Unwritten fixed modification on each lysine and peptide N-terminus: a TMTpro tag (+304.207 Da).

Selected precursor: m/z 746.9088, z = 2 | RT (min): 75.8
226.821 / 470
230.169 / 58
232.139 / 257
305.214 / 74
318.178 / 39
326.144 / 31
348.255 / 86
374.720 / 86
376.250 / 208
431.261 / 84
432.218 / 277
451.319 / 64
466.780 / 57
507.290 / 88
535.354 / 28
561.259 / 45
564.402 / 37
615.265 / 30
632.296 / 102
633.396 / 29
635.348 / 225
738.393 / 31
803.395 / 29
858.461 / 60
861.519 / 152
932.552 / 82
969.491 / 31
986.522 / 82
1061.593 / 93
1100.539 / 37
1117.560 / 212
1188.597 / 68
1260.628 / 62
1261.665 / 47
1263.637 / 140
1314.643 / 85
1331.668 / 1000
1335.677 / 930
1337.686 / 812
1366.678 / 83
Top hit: AMQLIAEAEGR, confident
PTMs: only the fixed ones
Molecular formula: C57[13C]7H110N16[15N]2O20S
Matched intensity: 35%
Bonds covered: 7 of 10
Precursor neutral mass: 1491.803 Da
Residues the ladder does not order: A8-E9, G10-R11
Peak labels: 232.139 y2, 432.218 y4, 561.259 y5, 632.296 y6, 858.461 y8, 986.522 y9, 1117.560 y10, 376.250 b1, 507.290 b2, 635.348 b3, 861.519 b5, 932.552 b6, 1061.593 b7, 1261.665 b9, 615.265 y6-NH3, 969.491 y9-NH3, 1100.539 y10-NH3, 348.255 a1, 738.393 precursor-NH3++, 305.214 whole tag

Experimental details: Digestion was done with trypsin. The mass spectrometer was Orbitrap Fusion Lumos.